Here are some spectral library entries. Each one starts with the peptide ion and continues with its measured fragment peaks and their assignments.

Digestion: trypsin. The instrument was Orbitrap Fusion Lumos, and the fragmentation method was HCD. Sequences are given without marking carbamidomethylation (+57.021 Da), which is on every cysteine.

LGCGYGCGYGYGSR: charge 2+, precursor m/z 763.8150
127.051 / 1 | 133.044 / 19 immonium C(cam) | 136.076 / 4 immonium Y | 171.113 / 5 b2 | 175.120 / 5 y1 | 184.072 / 3 |
188.140 / 3 | 190.065 / 2 int. GC-CO | 218.060 / 13 int. GC | 235.087 / 3 | 262.152 / 3 y2 | 275.082 / 7 int. GCG |
289.156 / 2 | 297.157 / 5 | 303.149 / 5 a3 | 319.174 / 15 y3 | 331.145 / 11 b3 | 336.102 / 1 |
353.128 / 3 | 381.124 / 8 int. CGY | 388.166 / 5 b4 | 393.124 / 1 | 410.150 / 9 | 415.199 / 1 |
438.146 / 9 int. GCGY | 441.247 / 7 | 449.186 / 4 | 455.172 / 1 | 482.237 / 8 y4 | 495.167 / 2 |
506.205 / 3 | 512.193 / 2 | 523.235 / 14 a5 | 539.259 / 28 y5 | 551.230 / 4 b5 | 570.235 / 2 y10 2+ |
580.257 / 2 | 590.241 / 2 b6-H2O | 625.279 / 2 | 625.647 / 1 | 644.759 / 2 | 669.757 / 4 y12-H2O 2+ |
670.254 / 4 y12-H2O 2+ M+1 | 678.761 / 11 y12 2+ | 689.755 / 3 | 702.322 / 9 y6 | 707.271 / 5 y13 2+ | 709.305 / 2 |
710.887 / 2 | 712.658 / 3 | 719.386 / 7 | 745.401 / 2 | 746.391 / 2 | 754.810 / 4 prec-H2O 2+ |
759.345 / 35 y7 | 919.376 / 25 y8 | 958.388 / 2 y9-H2O | 959.376 / 2 y9-NH3 | 976.397 / 100 y9 | 1139.461 / 30 y10 |
1196.483 / 58 y11 | 1197.608 / 1 | 1356.511 / 6 y12 | 1413.537 / 10 y13
Confidence in the match: confident, 99%